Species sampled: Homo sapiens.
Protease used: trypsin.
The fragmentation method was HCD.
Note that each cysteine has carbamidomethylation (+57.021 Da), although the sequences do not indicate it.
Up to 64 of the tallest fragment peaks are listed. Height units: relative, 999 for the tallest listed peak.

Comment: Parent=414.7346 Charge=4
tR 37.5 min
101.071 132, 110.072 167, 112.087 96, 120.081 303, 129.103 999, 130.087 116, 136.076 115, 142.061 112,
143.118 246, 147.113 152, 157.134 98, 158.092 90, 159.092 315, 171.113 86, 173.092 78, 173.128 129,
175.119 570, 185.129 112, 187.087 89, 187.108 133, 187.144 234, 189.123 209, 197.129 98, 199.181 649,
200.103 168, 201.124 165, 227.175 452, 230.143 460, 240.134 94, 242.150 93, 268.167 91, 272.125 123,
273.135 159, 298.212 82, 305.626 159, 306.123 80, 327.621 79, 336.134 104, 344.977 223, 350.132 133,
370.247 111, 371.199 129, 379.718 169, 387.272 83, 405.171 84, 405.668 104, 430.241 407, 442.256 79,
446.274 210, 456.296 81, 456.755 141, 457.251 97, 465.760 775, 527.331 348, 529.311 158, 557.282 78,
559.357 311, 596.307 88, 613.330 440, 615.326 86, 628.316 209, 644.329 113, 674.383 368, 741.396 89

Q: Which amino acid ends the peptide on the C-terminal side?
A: R, arginine.

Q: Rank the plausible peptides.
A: KQLQDIATLADQRR
Reliability: confident

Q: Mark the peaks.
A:
* 101.071 = imm. Q
* 112.087 = imm. R-NH3
* 120.081 = b2-H2O++
* 158.092 = y1-NH3+
* 175.119 = y1+
* 230.143 = y3++
* 240.134 = b2-NH3+
* 370.247 = b3+
* 379.718 = y6++
* 430.241 = y7++
* 442.256 = y3-NH3+
* 456.755 = y8-H2O++
* 457.251 = y8-NH3++
* 465.760 = y8++
* 557.282 = y4-NH3+
* 596.307 = b5-NH3+
* 613.330 = b5+
* 628.316 = y5-NH3+